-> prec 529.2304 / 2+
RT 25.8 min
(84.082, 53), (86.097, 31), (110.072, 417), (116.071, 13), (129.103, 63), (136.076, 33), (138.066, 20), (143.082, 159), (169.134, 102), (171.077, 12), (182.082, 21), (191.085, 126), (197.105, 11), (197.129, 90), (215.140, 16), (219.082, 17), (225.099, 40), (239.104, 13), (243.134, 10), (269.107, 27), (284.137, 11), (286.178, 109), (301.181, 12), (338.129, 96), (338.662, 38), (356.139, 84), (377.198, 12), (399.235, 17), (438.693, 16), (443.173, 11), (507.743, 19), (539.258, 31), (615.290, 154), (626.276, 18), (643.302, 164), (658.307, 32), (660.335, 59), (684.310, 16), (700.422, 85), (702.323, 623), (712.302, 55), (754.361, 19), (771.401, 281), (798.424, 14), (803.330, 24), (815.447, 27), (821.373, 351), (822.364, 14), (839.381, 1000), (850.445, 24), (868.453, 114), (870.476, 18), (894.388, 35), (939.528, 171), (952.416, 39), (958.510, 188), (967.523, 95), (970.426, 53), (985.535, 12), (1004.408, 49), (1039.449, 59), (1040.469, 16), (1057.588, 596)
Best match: SMHSGRYGY (confidence 99%)
Modified residues: none
Calculated monoisotopic mass: 1056.4447 Da
Error: +1.4 ppm
Matched intensity: 52%
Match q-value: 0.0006
Protein match: Homeobox protein Hox-A5 (HOXA5, P20719)
Residues: 39-47
Species: Homo sapiens
Observed mass: 1056.446 Da
Explained peaks: y1 +Y 182.082 | y2 +G 239.104 | y5 +GRY 615.290 | y6 +S 702.323 | y7 +H 839.381 | y8 +M 970.426 | b2 +SM 219.082 | b3 +H 356.139 | b4 +S 443.173 | b8^2 438.693 | y6-H2O 684.310 | y7-H2O 821.373 | y7-NH3 822.364 | y8-H2O 952.416 | b3-H2O 338.129 | a2 191.085 | int HS-CO 197.105 | int HS 225.099 | int MH 269.107 | Imm-H 110.072 | Imm-Y 136.076

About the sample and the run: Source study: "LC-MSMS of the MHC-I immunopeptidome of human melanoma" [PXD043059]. Species of origin: Homo sapiens. No protease was added before measurement. Source instrument: orbitrap.